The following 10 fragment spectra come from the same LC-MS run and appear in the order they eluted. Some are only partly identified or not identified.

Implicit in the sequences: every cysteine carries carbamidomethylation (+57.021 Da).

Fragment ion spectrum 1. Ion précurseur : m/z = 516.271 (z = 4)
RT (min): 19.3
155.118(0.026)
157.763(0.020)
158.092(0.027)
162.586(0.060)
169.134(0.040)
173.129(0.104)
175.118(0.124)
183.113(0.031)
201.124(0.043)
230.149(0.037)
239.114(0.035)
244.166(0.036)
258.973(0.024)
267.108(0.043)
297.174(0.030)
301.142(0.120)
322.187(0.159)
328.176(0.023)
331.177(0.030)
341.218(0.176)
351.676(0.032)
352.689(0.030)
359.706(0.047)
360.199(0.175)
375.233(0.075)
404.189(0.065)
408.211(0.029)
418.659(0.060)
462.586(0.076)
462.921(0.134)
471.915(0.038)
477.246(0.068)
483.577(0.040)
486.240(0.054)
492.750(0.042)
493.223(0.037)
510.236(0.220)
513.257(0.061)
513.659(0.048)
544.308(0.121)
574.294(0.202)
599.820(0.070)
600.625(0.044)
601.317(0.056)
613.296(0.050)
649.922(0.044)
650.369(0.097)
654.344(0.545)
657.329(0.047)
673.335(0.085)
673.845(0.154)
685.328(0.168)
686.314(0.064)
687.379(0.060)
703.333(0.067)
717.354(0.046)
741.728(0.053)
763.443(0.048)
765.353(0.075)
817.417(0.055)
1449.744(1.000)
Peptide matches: no reliable match
Observed mass: 2061.055 Da

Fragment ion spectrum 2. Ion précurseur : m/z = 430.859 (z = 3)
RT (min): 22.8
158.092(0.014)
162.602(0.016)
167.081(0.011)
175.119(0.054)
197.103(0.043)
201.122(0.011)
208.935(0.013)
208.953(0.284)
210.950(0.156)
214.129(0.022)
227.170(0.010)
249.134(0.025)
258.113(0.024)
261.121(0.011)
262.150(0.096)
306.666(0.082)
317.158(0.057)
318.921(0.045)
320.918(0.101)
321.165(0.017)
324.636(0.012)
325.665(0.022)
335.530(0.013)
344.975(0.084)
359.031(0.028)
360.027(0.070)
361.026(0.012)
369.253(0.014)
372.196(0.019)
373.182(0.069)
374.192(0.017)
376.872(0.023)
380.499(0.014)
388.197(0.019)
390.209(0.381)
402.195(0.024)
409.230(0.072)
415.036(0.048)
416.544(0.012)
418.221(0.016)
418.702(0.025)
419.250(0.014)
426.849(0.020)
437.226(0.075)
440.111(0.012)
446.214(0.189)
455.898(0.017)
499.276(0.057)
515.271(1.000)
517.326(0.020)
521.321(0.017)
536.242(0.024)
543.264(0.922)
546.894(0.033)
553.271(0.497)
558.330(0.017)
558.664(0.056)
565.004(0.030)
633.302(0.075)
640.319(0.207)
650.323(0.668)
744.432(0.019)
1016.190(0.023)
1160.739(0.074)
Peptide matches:
#1 GRYS[+79.9663]PPYQSR (prob. 99%)
Observed mass: 1289.555 Da; Order not shown by the fragments: G1-R2, Y3-S4
Peak identities:
158.092 → y1-17
175.119 → y1
197.103 → b2-17
214.129 → b2
261.121 → internal PY
262.150 → y2
325.665 → y5^2+
372.196 → y3-18
373.182 → y3-17
374.192 → y6^2+
390.209 → y3
402.195 → b7-98^2+
446.214 → b4-98
536.242 → y4-17
543.264 → b5-98
553.271 → y4
633.302 → y5-17
640.319 → b6-98
650.323 → y5

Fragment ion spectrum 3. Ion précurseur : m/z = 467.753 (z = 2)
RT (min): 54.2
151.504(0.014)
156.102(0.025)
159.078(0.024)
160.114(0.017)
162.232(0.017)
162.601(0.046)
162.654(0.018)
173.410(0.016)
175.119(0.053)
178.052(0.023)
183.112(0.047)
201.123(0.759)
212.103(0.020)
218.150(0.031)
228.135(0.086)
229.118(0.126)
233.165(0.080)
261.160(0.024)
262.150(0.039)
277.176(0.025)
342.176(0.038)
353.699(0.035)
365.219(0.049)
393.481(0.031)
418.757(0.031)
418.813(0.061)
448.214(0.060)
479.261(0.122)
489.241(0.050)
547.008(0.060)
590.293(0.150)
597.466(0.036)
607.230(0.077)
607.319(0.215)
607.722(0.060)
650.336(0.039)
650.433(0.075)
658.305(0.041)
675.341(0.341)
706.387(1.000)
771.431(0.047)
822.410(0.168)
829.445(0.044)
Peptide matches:
#1 DIVQNFAK (prob. 90%)
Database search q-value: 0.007; Observed mass: 933.491 Da; Order not shown by the fragments: D1-I2, A7-K8
Peak identities:
201.123 → a2
218.150 → y2
228.135 → internal VQ
229.118 → b2
342.176 → internal VQN
353.699 → y6^2+
365.219 → y3
479.261 → y4
590.293 → y5-17
607.319 → y5
706.387 → y6

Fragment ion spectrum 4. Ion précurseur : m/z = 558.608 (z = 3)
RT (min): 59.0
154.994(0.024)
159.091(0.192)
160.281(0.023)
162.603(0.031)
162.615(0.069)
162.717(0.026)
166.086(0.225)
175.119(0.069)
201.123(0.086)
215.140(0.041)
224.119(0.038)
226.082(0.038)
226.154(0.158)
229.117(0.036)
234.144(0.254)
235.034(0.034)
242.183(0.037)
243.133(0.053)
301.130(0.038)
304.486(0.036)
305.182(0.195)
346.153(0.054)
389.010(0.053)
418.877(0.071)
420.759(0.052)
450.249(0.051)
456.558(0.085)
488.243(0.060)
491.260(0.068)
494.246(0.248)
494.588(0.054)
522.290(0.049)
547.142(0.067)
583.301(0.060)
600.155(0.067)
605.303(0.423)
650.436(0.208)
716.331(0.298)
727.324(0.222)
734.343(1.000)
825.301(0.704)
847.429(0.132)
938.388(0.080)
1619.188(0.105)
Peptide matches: no confident match
Observed mass: 1672.802 Da

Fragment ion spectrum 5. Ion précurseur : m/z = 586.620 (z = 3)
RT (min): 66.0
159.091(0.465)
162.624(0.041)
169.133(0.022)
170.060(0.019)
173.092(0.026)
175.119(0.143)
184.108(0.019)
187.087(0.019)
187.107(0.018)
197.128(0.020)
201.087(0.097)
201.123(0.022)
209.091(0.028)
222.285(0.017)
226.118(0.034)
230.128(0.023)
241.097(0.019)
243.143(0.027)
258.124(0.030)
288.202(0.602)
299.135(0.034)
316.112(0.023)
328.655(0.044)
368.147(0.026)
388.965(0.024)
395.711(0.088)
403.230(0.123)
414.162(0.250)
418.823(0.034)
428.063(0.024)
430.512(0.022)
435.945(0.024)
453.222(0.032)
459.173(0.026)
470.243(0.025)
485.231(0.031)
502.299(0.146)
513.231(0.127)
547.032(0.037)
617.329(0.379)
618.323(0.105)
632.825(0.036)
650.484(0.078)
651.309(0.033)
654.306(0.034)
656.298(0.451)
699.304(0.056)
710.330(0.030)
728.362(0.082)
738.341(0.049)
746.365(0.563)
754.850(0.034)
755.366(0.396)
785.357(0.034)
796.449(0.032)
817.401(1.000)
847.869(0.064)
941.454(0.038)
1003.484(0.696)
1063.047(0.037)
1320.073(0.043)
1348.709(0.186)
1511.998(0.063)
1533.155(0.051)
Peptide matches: unknown
Observed mass: 1756.838 Da

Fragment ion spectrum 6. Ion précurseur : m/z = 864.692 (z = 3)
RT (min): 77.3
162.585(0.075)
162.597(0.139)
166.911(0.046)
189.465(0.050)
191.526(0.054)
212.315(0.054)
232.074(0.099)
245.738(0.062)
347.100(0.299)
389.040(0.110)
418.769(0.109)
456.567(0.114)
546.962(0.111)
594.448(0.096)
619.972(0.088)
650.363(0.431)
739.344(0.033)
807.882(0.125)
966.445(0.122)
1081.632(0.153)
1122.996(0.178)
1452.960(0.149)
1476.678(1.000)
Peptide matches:
#1 CADLSDLSSS[+79.9663]PPGPYHQDSYSTK (prob. 30%)
#2 CADLSDLS[+79.9663]SSPPGPYHQDSYSTK (prob. 10%)
#3 CADLS[+79.9663]DLSSSPPGPYHQDSYSTK (prob. 10%)
Observed mass: 2591.054 Da
Peak identities for the first candidate:
232.074 → b2
347.100 → b3
1476.678 → y13

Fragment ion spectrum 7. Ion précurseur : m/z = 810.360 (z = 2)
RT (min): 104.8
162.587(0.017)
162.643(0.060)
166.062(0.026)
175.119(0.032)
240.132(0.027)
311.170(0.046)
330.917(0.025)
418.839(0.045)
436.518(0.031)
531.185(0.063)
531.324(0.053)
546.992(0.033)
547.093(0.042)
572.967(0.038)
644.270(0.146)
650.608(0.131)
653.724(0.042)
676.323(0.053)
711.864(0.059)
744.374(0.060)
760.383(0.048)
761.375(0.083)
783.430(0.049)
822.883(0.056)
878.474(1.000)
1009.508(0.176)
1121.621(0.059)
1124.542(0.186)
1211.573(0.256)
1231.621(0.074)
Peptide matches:
#1 LGS[+79.9663]ASDMPSYATLAR (prob. 99%)
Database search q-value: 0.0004; Observed mass: 1618.705 Da; Order not shown by the fragments: L1-A4, P8-Y10, A11-A14
Peak identities:
175.119 → y1
240.132 → b3-98
311.170 → b4-98
531.324 → y5
644.270 → b7-98
676.323 → y13-98^2+
761.375 → p-98^2+
878.474 → y8
1009.508 → y9
1124.542 → y10
1211.573 → y11

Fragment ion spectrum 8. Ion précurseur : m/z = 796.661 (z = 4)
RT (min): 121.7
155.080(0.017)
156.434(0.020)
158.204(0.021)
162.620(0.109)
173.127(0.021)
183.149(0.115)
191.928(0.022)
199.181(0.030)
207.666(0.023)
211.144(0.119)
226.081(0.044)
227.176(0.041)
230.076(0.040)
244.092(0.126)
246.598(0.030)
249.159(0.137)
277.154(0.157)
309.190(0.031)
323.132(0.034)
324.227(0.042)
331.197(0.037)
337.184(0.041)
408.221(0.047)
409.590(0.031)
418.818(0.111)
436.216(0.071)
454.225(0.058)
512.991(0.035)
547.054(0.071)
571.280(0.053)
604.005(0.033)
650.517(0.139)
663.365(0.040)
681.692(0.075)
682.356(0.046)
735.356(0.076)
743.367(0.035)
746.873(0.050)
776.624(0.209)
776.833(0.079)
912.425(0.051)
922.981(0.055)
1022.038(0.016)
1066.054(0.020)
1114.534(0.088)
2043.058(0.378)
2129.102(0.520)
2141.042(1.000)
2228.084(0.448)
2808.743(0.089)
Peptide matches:
#1 ENPIILYLSPTVEGIHAPNKFDAPS[+79.9663]PKR (prob. 60%)
Observed mass: 3182.615 Da
Peak identities:
183.149 → internal PI-28
199.181 → internal II-28
211.144 → internal PI
226.081 → b2-18
227.176 → internal II
244.092 → b2
249.159 → internal LY-28
277.154 → internal LY
323.132 → b3-18
324.227 → internal PII
436.216 → b4-18
454.225 → b4
663.365 → b6-17
735.356 → y6
743.367 → y20^3+
922.981 → y17-98^2+
1022.038 → y19-98^2+
1114.534 → y20^2+
2043.058 → y19-98
2141.042 → y19
2228.084 → y20

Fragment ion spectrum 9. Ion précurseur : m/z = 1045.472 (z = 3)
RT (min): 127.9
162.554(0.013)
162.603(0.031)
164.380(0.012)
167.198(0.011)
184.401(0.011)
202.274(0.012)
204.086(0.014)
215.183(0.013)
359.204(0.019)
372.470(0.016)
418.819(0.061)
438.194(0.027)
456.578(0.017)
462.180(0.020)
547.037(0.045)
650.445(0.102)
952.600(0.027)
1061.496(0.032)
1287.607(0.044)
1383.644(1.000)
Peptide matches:
#1 DNSDFDLLTVSETANEPPQDEGSSLNSPR (prob. 60%)
Observed mass: 3133.394 Da
Peak identities:
359.204 → y3
1061.496 → y10
1383.644 → y13

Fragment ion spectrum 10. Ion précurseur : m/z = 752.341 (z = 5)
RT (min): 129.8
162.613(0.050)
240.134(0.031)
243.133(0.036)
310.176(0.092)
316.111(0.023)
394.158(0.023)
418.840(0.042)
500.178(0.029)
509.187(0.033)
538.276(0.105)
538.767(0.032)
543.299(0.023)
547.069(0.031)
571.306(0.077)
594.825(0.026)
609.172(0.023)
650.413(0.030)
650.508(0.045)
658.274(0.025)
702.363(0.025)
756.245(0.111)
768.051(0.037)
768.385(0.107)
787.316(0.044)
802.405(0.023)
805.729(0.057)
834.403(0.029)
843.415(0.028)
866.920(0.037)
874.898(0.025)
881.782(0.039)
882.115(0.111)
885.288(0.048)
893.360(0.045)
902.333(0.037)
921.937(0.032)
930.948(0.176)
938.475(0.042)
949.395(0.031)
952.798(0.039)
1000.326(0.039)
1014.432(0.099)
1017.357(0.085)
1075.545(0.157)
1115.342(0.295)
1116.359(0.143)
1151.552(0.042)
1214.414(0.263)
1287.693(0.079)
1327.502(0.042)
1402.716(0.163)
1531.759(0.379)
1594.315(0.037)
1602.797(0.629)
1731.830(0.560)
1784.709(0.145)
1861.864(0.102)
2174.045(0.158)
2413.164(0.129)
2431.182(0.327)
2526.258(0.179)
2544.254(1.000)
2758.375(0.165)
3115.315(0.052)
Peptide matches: no confident match
Observed mass: 3756.669 Da

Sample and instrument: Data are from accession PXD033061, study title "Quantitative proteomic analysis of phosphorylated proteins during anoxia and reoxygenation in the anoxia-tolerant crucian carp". Material from Carassius carassius was analysed. Recorded for this sample: material: brain; extract: phosphopeptides (TiO2 enrichment). Digest: trypsin. The spectra were recorded on Q Exactive.